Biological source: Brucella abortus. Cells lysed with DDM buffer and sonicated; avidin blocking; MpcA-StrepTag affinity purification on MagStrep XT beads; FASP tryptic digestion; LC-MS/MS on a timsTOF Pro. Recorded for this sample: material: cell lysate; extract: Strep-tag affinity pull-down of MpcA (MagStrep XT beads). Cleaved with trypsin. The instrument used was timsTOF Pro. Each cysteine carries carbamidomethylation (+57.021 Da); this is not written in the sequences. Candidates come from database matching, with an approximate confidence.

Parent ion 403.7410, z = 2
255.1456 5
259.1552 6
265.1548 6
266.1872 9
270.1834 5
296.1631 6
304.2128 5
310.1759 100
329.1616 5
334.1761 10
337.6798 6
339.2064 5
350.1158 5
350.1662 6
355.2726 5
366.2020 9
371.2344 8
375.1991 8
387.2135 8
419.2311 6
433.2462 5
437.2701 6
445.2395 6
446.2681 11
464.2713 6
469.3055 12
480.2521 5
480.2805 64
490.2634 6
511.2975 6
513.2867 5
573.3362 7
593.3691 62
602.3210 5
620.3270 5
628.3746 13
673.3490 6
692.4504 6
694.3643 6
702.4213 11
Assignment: NVIGLYK
Certainty: probable
Formula: C38H63N9O10 | Precursor error: -2.9 ppm | Protein match: Pyruvate, phosphate dikinase (ppdK, Q57EM2) | Residues: 182-188 | Organism: Brucella abortus
Peak assignments: 310.1759 y2, 480.2805 y4, 593.3691 y5, 334.1761 int(GLY), 270.1834 int(VIG)